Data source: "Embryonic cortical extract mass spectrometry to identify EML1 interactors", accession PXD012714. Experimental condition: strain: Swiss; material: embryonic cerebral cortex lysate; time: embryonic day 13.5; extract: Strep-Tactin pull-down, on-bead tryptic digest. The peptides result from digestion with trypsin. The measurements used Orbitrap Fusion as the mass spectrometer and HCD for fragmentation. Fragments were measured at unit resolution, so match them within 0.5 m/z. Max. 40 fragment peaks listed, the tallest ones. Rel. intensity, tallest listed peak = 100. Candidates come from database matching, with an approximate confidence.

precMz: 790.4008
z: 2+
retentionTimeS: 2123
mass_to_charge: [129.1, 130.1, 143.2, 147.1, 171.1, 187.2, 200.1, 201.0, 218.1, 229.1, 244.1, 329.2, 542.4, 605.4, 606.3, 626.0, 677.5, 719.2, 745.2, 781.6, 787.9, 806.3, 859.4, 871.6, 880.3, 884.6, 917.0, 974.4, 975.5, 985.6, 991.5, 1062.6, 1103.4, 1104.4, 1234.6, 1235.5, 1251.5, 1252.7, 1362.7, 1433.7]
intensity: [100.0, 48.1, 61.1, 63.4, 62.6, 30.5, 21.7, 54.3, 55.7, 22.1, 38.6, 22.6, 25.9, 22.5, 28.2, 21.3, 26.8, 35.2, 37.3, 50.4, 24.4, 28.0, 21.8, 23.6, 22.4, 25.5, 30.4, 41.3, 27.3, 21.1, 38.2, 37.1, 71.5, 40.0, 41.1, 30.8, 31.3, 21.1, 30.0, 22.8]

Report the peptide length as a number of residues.
13 residues in total.

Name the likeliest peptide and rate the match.
TLRNFINDEMQAK
Match confidence: confident

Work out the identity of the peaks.
147.1 = y1; 218.1 = y2; 606.3 = y5; 605.4 = y10²⁺; 859.4 = b7; 974.4 = b8; 1103.4 = b9; 1234.6 = b10; 1362.7 = b11; 1433.7 = b12; 129.1 = y1-H2O; 200.1 = y2-H2O; 201.0 = y2-NH3; 329.2 = y3-NH3; 187.2 = a2; 781.6 = parent-H2O²⁺; 975.5 = b8 isotope; 1104.4 = b9 isotope; 1235.5 = b10 isotope